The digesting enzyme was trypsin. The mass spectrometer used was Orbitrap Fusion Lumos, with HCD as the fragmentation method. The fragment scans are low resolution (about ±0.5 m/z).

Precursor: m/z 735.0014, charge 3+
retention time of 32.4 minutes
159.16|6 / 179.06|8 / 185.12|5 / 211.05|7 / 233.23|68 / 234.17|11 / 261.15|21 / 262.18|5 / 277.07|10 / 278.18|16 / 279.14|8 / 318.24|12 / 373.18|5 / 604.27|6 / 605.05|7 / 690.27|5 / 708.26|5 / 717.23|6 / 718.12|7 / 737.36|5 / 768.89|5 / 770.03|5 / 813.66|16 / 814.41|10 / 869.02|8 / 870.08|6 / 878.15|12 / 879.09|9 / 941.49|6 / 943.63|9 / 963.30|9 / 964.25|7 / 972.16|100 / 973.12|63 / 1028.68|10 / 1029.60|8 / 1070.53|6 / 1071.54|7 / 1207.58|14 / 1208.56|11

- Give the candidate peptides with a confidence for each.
  FLGMESC(cm)GIHETTFNSIMK
P(correct): 99%

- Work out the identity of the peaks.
  y2 278.18, y8 941.49, y9 1070.53, y10 1207.58, y10^2 604.27, y14^2 813.66, y15^2 878.15, y16^2 943.63, y17^2 972.16, y18^2 1028.68, b2 261.15, b3 318.24, y3-H2O 373.18, y15-H2O^2 869.02, a2 233.23, b17^2 or y17-H2O^2 963.30, y10 M+1 1208.56

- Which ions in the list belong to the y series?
  y2, y8, y9, y10, y14, y15, y16, y17 and y18.

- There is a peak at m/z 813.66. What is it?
  m/z: 813.66 | Ion: y14^2 | Description: the last 14 residues (SCGIHETTFNSIMK), charge 2+

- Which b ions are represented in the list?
  b2 and b3.